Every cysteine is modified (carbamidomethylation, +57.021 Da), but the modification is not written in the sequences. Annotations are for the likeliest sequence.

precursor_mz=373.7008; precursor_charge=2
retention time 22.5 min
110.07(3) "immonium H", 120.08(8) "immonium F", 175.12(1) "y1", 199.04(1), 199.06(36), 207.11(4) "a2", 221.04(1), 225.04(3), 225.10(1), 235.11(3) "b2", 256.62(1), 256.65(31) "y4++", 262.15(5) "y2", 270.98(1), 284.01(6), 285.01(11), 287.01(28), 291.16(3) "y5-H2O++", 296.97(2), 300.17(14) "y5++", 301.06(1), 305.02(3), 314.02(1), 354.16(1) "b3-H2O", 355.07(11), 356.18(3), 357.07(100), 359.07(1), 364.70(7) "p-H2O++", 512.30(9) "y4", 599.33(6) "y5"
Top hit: FSHLSR - highly likely, 90%
Mods: none | Chemical formula: C33H51N11O9 | Share of listed intensity explained: 32% | Observed mass: 745.387 Da

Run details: Sampled organism(s): Homo sapiens. Proteolytic enzyme: trypsin. The peptide ions were fragmented by HCD.